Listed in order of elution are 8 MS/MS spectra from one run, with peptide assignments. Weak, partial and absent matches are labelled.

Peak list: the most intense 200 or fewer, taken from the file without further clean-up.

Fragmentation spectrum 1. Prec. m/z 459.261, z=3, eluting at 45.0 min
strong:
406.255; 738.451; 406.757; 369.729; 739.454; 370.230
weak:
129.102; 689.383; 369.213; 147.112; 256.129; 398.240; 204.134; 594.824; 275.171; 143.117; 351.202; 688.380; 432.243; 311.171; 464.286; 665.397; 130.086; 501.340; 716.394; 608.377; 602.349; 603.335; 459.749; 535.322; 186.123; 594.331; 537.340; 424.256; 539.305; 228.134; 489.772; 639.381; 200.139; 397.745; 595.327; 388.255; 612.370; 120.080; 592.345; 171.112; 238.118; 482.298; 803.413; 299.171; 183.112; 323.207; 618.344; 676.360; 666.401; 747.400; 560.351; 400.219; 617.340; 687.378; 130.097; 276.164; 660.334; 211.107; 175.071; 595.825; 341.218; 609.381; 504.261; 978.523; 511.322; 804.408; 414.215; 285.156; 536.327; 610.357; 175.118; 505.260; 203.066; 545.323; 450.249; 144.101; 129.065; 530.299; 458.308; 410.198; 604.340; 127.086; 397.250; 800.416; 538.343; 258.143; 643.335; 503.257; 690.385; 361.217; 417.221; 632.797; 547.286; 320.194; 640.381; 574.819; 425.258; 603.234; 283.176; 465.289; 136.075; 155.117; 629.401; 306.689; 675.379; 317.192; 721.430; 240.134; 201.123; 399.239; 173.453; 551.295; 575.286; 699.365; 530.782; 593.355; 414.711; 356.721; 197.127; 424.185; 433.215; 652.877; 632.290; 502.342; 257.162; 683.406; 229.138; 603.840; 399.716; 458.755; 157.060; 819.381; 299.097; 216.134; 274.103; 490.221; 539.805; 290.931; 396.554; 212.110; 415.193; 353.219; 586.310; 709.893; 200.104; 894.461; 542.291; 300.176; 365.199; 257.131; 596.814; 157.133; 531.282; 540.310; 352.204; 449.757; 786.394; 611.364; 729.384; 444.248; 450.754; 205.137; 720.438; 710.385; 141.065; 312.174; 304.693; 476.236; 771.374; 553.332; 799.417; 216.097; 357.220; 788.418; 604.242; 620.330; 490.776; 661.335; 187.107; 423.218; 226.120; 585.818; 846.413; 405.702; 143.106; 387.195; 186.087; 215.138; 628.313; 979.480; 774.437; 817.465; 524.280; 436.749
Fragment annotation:
m/z 129.102: y1-H2O
m/z 147.112: y1
m/z 398.240: b4
m/z 594.824: y10-NH3^2+
m/z 143.117: a2
m/z 130.086: y1-NH3
m/z 603.335: y10^2+
m/z 594.331: y10-H2O^2+
m/z 539.305: y9^2+
m/z 489.772: y8^2+
m/z 595.327: y10-NH3^2+ isotope
m/z 120.080: Imm-F
m/z 171.112: b2
m/z 299.171: b3
m/z 560.351: y4
m/z 595.825: y10-NH3^2+ 2nd isotope
m/z 530.299: y9-H2O^2+
m/z 258.143: y2-H2O
m/z 675.379: y5
m/z 603.840: y10^2+ isotope
m/z 539.805: y9^2+ isotope
m/z 300.176: b3 isotope
m/z 540.310: y9^2+ 2nd isotope
Possible identities: {"AVQVGFVDKREK": "fairly high"}
Modified residues: none
Observed mass: 1374.761 Da

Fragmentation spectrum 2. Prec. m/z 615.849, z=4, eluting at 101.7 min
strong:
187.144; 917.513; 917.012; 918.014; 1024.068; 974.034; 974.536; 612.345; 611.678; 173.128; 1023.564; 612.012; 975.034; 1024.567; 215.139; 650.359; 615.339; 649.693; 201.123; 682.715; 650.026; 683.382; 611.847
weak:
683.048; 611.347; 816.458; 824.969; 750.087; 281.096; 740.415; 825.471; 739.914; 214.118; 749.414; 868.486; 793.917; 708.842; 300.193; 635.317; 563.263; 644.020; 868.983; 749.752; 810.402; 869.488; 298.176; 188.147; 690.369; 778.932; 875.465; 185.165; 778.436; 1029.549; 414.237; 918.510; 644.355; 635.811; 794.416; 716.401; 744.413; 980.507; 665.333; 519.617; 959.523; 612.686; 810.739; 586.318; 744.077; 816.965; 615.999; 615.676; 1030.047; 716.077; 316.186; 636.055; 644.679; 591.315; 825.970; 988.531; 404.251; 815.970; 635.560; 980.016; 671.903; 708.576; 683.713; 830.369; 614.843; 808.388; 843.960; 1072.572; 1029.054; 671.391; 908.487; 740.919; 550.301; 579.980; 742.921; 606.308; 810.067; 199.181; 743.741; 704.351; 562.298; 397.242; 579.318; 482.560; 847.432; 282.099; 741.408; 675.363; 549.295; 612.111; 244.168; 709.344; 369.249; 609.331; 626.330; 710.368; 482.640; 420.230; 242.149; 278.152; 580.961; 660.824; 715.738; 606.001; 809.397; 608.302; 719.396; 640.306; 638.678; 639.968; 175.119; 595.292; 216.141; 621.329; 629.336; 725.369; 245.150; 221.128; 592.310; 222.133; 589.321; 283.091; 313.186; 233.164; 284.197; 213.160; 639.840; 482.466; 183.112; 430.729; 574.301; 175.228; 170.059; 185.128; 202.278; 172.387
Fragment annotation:
m/z 187.144: a2
m/z 917.513: y18^2+ isotope
m/z 917.012: y18^2+
m/z 918.014: y18^2+ 2nd isotope
m/z 1024.068: y20^2+ isotope
m/z 974.034: y19^2+
m/z 974.536: y19^2+ isotope
m/z 612.345: y18^3+ 2nd isotope
m/z 611.678: y18^3+
m/z 173.128: int. TV-CO
m/z 1023.564: y20^2+
m/z 612.012: y18^3+ isotope
m/z 975.034: y19^2+ 2nd isotope
m/z 1024.567: y20^2+ 2nd isotope
m/z 215.139: b2
m/z 650.359: y19^3+ 2nd isotope
m/z 649.693: y19^3+
m/z 201.123: int. TV
m/z 682.715: y20^3+
m/z 650.026: y19^3+ isotope
m/z 683.382: y20^3+ 2nd isotope
m/z 683.048: y20^3+ isotope
m/z 611.347: prec-H2O^4+
m/z 816.458: y16-NH3^2+
m/z 824.969: y16^2+
m/z 750.087: y22^3+ 2nd isotope
m/z 740.415: y14^2+ isotope
m/z 825.471: y16^2+ isotope
m/z 739.914: y14^2+
m/z 214.118: int. VN
m/z 749.414: y22^3+
m/z 868.486: y17^2+
m/z 300.193: int. TVV
m/z 635.317: y6
m/z 868.983: y17^2+ isotope
m/z 749.752: y22^3+ isotope
m/z 869.488: y17^2+ 2nd isotope
m/z 298.176: b3-H2O
m/z 188.147: a2 isotope
m/z 185.165: int. VL-CO
m/z 414.237: int. TVVN
m/z 918.510: y18^2+ 3rd isotope
m/z 816.965: y16-NH3^2+ isotope
m/z 716.077: y21^3+ isotope
m/z 316.186: b3
m/z 825.970: y16^2+ 2nd isotope
m/z 815.970: y16-H2O^2+
m/z 683.713: y20^3+ 3rd isotope
m/z 1072.572: y11
m/z 671.391: y13^2+
m/z 908.487: y18-NH3^2+
m/z 740.919: y14^2+ 2nd isotope
m/z 397.242: b4-H2O
m/z 579.318: y17^3+
m/z 420.230: y4
m/z 278.152: y2
m/z 715.738: y21^3+
m/z 216.141: b2 isotope
m/z 313.186: int. VVN
m/z 213.160: int. VL
m/z 183.112: int. TV-H2O
Possible identities: {"TLTVVNPSGLHLRPAGVLSQAAMK": "high"}
Modified residues: none
Observed mass: 2459.367 Da

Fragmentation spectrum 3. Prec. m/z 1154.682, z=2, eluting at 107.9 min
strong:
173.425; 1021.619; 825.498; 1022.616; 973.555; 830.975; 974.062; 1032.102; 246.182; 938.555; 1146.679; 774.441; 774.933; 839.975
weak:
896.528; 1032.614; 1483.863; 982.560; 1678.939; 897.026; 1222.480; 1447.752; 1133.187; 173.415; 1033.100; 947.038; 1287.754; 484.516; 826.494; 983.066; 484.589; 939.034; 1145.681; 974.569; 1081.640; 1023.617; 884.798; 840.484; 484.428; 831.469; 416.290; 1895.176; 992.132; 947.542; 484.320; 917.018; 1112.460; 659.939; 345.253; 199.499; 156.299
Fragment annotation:
m/z 1021.619: b10
m/z 825.498: b8
m/z 1022.616: b10 isotope
m/z 973.555: b20-H2O^2+
m/z 830.975: b17-H2O^2+
m/z 974.062: b20-H2O^2+ isotope
m/z 1032.102: b21^2+
m/z 246.182: y2
m/z 774.441: b16-H2O^2+
m/z 839.975: b17^2+
m/z 896.528: b18^2+
m/z 1483.863: y15
m/z 982.560: b20^2+
m/z 1678.939: b17
m/z 897.026: b18^2+ isotope
m/z 947.038: b19^2+
m/z 1287.754: y13
m/z 826.494: b8 isotope
m/z 983.066: b20^2+ isotope
m/z 1145.681: prec-H2O^2+
m/z 974.569: b20-H2O^2+ 2nd isotope
m/z 1081.640: b22^2+
m/z 1023.617: b10 2nd isotope
m/z 840.484: b17^2+ isotope
m/z 831.469: b17-H2O^2+ isotope
m/z 416.290: y4
m/z 947.542: b19^2+ isotope
m/z 345.253: y3
Possible identities: {"LIGSAQRVPVPTGSTTILTAVVK": "fairly high"}
Modified residues: none
Observed mass: 2307.349 Da

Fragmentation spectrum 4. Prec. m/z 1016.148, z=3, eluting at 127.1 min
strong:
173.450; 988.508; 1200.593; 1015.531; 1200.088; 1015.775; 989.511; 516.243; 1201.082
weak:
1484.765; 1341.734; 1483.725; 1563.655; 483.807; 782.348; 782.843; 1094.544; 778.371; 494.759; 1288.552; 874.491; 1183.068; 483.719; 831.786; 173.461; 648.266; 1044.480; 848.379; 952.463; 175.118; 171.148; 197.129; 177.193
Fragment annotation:
m/z 988.508: y8
m/z 1200.593: y21^2+ isotope
m/z 1200.088: y21^2+
m/z 989.511: y8 isotope
m/z 516.243: y4
m/z 1563.655: y13
m/z 782.348: y13^2+
m/z 782.843: y13^2+ isotope
m/z 778.371: y6
m/z 494.759: y8^2+
m/z 648.266: b6
m/z 175.118: y1
m/z 197.129: int. VP
Possible identities: {"ASM[+15.9949]DQVPDGRLILAPGC[+58.0055]C[+58.0055]VPLYVPEDR": "low"}
Observed mass: 3045.422 Da

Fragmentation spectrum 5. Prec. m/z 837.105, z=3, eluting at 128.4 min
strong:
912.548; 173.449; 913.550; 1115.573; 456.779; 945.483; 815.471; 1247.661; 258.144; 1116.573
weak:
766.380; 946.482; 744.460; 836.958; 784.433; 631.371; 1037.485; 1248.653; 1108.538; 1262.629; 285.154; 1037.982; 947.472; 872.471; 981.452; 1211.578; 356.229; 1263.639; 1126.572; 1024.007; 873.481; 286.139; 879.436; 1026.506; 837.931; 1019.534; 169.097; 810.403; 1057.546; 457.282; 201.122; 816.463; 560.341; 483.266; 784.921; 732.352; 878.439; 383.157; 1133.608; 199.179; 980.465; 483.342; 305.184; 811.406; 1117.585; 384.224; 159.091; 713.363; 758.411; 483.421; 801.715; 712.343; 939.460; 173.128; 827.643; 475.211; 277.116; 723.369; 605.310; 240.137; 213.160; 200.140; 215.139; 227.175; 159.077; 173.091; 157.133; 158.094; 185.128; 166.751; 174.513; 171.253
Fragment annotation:
m/z 912.548: y10
m/z 913.550: y10 isotope
m/z 1115.573: b10
m/z 456.779: y10^2+
m/z 1247.661: y13
m/z 1116.573: b10 isotope
m/z 744.460: y8
m/z 631.371: y7
m/z 1262.629: b11
m/z 285.154: b3
m/z 356.229: a4
m/z 1263.639: b11 isotope
m/z 457.282: y10^2+ isotope
m/z 201.122: y2-NH3
m/z 560.341: y6
m/z 305.184: y3
m/z 1117.585: b10 2nd isotope
m/z 384.224: b4
m/z 200.140: y2-H2O
Possible identities: {"GINVKPTFEEFDGYPALAAALSAK": "fairly high"}
Modified residues: none
Observed mass: 2508.293 Da

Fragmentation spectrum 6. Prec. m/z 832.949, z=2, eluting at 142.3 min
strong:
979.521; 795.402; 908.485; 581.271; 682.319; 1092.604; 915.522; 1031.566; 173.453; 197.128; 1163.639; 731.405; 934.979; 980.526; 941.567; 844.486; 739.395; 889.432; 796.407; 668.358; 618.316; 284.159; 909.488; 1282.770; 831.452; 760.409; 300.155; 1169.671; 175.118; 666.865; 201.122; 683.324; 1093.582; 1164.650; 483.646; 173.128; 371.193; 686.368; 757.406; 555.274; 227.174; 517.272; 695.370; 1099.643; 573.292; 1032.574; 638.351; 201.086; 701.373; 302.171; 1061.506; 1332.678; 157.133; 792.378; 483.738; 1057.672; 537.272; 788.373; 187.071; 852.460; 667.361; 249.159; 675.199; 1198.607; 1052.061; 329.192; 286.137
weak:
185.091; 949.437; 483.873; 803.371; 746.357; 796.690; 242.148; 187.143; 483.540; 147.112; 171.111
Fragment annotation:
m/z 979.521: y9
m/z 795.402: y7
m/z 908.485: y8
m/z 581.271: y5
m/z 682.319: y6
m/z 1092.604: y10
m/z 915.522: y9-CH4SO
m/z 1163.639: y11
m/z 731.405: y7-CH4SO
m/z 980.526: y9 isotope
m/z 844.486: y8-CH4SO
m/z 739.395: b8-H2O
m/z 796.407: y7 isotope
m/z 668.358: b7-H2O
m/z 618.316: y6-CH4SO
m/z 284.159: b3-H2O
m/z 909.488: y8 isotope
m/z 300.155: int. VAE
m/z 175.118: y1
m/z 683.324: y6 isotope
m/z 1164.650: y11 isotope
m/z 371.193: int. VAEA
m/z 686.368: b7
m/z 757.406: b8
m/z 555.274: b6-H2O
m/z 517.272: y5-CH4SO
m/z 1099.643: y11-CH4SO
m/z 573.292: b6
m/z 302.171: b3
m/z 185.091: b2-H2O
Possible identities: {"TTVAEALALITGM[+15.9949]TTR": "high"}
Modified residues: oxidation on M13
Observed mass: 1663.883 Da

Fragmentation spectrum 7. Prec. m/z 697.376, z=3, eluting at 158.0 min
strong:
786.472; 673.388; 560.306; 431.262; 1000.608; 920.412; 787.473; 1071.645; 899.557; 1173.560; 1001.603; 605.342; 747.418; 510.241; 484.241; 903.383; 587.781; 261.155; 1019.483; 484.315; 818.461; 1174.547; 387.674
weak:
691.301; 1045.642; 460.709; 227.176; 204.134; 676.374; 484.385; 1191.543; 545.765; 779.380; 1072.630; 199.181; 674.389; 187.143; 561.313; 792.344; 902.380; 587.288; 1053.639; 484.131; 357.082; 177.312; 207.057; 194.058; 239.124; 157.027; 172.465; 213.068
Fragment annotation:
m/z 786.472: y8
m/z 673.388: y7
m/z 560.306: y6
m/z 431.262: y5
m/z 1000.608: y10
m/z 920.412: b8
m/z 787.473: y8 isotope
m/z 1071.645: y11
m/z 899.557: y9
m/z 1173.560: b11-H2O
m/z 1001.603: y10 isotope
m/z 510.241: b5-H2O
m/z 903.383: b8-NH3
m/z 261.155: y3
m/z 1019.483: b9
m/z 1174.547: b11-NH3
m/z 691.301: b6
m/z 204.134: y2
m/z 674.389: y7 isotope
m/z 561.313: y6 isotope
m/z 792.344: b7
m/z 1053.639: y11-H2O
Possible identities: {"LANNDYTQVATIILEGLGGK": "high"}
Modified residues: none
Observed mass: 2089.106 Da
Probable second peptide in the scan: IIGPNAAVVPLIIAAAPYIGR (3+), giving b2 227.176, y5 605.342, y6 676.374, y7 747.418, b11 1045.642

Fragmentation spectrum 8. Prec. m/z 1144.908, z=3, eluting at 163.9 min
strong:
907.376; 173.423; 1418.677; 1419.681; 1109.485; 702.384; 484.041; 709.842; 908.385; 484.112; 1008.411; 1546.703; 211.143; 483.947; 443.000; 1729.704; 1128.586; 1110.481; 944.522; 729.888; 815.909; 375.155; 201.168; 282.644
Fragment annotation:
m/z 907.376: y8
m/z 1418.677: y13
m/z 1419.681: y13 isotope
m/z 1109.485: y10
m/z 702.384: b7
m/z 709.842: y13^2+
m/z 908.385: y8 isotope
m/z 1008.411: y9
m/z 211.143: int. PL
m/z 1110.481: y10 isotope
Possible identities: {"SPFTVGIVDDVTNLSLEVGAPLVTTPEGTTNC[+58.0055]K": "low"}
Observed mass: 3431.702 Da

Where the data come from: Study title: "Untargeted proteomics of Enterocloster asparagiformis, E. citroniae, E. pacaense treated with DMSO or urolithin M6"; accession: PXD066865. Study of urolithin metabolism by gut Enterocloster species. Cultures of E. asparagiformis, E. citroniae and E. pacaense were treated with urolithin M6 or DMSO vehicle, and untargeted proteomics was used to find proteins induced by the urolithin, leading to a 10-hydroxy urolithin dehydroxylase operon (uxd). The sample: material: cell lysate; treatment: vehicle (DMSO); time: 4 h. The protease used was trypsin. The mass spectrometer used for acquisition was Orbitrap Fusion.